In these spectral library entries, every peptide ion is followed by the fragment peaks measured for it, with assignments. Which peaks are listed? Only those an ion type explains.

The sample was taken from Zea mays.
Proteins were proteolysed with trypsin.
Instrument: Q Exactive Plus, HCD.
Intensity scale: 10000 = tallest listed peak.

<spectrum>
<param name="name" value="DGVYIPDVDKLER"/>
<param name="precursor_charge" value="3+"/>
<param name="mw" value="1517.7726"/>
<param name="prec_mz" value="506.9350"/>
<mzs>102.056 112.087 136.076 145.061 173.056 175.120 185.093 211.145 213.088 235.145 244.130 249.161 263.140 272.125 277.155 312.156 380.223 417.249 427.183 437.735 477.258 486.264 542.803 543.312 545.344 660.372 759.442 760.432 874.468 971.519</mzs>
<intensities>524 331 5630 608 1443 1714 573 366 1830 513 1279 4561 410 1243 719 382 497 687 637 862 481 10000 614 317 1790 1415 1917 524 1790 5859</intensities>
<ion>"imm E" "imm R-NH3" "imm Y" "a2" "b2" "y1" "PD-CO internal" "IP internal" "PD internal" "VY-CO internal" "a3" "YI-CO internal" "VY internal" "b3" "YI internal" "PDV internal" "y6^2+" "y3" "PDVD internal" "y7^2+" "y8-H2O^2+" "y8^2+" "y9^2+" "y9^2+ 13C" "y4" "y5" "y6" "y6 13C" "y7" "y8"</ion>
</spectrum>
Posterior probability: 0.99

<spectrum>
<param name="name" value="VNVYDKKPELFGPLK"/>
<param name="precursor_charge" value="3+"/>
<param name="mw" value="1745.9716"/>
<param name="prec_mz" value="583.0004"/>
<mzs>102.056 120.081 127.087 129.103 130.087 136.076 147.113 155.081 183.150 186.125 197.093 211.144 214.119 227.102 243.135 244.129 257.197 268.164 313.188 357.249 414.274 450.760 535.285 561.342 578.851 674.414 717.894 767.427 824.470 900.523 1028.616</mzs>
<intensities>1723 5107 691 10000 2341 5051 3586 838 1348 2607 1522 981 6548 862 664 1522 801 797 763 694 1783 692 696 1320 1062 779 1062 1145 1261 6112 1228</intensities>
<ion>"imm E" "imm F" "GP-CO internal" "y1-H2O" "y1-NH3" "imm Y" "y1" "GP internal" "PL-CO internal" "a2" "b2-NH3" "PL internal" "b2" "PE internal" "EL internal" "DK internal" "KK internal" "GPL internal" "b3" "y3" "y4" "y8^2+" "YDKK internal" "y5" "y10^2+" "y6" "y12^2+" "y13^2+" "y14^2+" "y8" "y9"</ion>
</spectrum>
Posterior probability: 0.99